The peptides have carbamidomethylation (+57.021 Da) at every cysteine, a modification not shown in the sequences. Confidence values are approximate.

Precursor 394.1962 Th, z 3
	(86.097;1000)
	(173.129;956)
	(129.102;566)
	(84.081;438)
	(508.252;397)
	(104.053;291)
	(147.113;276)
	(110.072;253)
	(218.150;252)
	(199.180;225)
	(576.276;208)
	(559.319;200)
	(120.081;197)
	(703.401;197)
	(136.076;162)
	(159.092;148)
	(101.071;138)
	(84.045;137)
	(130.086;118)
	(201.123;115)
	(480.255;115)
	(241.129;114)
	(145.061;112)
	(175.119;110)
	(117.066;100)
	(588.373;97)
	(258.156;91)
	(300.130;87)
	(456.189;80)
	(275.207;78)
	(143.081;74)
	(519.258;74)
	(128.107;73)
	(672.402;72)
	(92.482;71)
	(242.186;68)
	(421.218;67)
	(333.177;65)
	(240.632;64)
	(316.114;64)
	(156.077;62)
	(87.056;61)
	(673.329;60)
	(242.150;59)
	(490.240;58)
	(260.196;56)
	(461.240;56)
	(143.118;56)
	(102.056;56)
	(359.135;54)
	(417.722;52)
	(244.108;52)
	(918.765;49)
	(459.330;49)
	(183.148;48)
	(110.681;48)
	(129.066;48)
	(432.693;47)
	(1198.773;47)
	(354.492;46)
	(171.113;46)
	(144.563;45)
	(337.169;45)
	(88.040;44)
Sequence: TRYSPGWDAK
Posterior probability: 99%
Also possible: none
Monoisotopic mass: 1179.5673 Da
Mass error: -0.4 ppm
Bond coverage: 8 of 9
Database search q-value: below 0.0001
Neutral mass: 1179.567 Da
Stretches of unproven order: T1-R2
Fragment assignments:
84.08	imm(K-NH3)
88.04	imm(D)
129.10	y1-H2O
130.09	y1-NH3
136.08	imm(Y)
147.11	y1
159.09	imm(W)
201.12	y2-NH3
218.15	y2
241.13	b2-NH3
258.16	b2
333.18	y3
337.17	y6++
359.14	GWD internal
421.22	b3
456.19	PGWD internal
480.26	a4
490.24	b4-H2O
508.25	b4
519.26	y4
576.28	y5
673.33	y6

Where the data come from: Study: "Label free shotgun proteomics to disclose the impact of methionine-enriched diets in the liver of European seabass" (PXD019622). The sample analysed here came from Dicentrarchus labrax. Experimental condition: material: liver; time: 85 days of feeding. The protease used was trypsin. The mass spectrometer was Q Exactive.